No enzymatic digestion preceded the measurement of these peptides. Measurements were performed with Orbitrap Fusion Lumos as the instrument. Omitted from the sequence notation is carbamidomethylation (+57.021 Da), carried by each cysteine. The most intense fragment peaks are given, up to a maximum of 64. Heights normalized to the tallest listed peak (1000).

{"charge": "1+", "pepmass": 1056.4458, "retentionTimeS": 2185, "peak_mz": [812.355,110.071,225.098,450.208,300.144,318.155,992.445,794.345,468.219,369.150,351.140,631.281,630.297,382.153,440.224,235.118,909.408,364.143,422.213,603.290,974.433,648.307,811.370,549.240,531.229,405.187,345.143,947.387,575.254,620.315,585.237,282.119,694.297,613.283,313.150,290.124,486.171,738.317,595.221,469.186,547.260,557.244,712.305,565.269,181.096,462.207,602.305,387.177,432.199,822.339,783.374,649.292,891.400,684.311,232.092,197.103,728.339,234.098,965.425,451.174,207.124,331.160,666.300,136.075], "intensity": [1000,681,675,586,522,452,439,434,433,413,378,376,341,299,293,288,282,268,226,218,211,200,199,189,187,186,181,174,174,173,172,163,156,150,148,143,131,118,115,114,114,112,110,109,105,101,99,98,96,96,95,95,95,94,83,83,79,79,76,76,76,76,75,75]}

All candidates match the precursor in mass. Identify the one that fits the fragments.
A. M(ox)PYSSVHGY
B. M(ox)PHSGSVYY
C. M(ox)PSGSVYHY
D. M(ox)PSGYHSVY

B, which is M(ox)PHSGSVYY. Series b and y, matched ions: 3 for A, 6 for B, 4 for C and 2 for D.

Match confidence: 99%
Peak identities: {"y2": 345.14, "y7": 812.36, "y8": 909.41, "b3": 382.15, "b4": 469.19, "b7": 712.31, "y7-H2O": 794.35, "y8-H2O": 891.40, "b2-CH4SO": 181.10, "b3-CH4SO": 318.16, "b4-CH4SO": 405.19, "b4-H2O": 451.17, "b5-CH4SO": 462.21, "b6-CH4SO": 549.24, "b7-CH4SO": 648.31, "b7-H2O": 694.30, "b8-CH4SO": 811.37, "a7": 684.31, "p-CH4SO": 992.45, "int(SGS)": 232.09, "int(HSG)": 282.12, "int(SGSV)": 331.16, "int(HSGS)": 369.15, "int(PHSGSV)": 565.27, "Imm-H": 110.07, "Imm-Y": 136.08}